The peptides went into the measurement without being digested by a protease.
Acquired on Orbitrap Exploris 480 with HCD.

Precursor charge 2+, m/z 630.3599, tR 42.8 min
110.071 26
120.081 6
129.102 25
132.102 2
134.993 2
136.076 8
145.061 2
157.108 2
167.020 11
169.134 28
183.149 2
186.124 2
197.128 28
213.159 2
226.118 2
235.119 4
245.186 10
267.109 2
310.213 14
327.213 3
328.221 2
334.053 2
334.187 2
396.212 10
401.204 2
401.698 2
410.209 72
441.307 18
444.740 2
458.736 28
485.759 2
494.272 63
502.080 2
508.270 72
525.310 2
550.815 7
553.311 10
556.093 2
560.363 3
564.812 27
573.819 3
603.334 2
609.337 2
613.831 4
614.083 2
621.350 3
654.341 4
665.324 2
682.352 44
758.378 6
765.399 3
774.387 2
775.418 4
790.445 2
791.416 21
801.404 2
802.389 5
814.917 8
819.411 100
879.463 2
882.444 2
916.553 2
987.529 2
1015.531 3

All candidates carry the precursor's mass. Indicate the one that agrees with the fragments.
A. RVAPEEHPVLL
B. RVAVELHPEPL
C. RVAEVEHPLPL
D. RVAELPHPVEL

Answer: A (RVAPEEHPVLL).

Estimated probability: 0.99
Peak annotations: {"819.411": "b7", "410.209": "b7^2", "508.270": "b9^2", "682.352": "b6", "458.736": "b8^2", "197.128": "int. PV", "169.134": "int. PV-28", "564.812": "b10^2", "110.071": "immonium H", "791.416": "a7", "441.307": "y4", "310.213": "int. PVL", "553.311": "b5", "245.186": "y2", "802.389": "b7-17", "235.119": "int. HP", "327.213": "b3", "1015.531": "b9", "621.350": "precursor-18^2", "801.404": "b7-18", "665.324": "b6-17", "267.109": "int. EH", "401.204": "b7-18^2", "213.159": "int. VL", "334.187": "int. HPV", "401.698": "b7-17^2", "132.102": "y1"}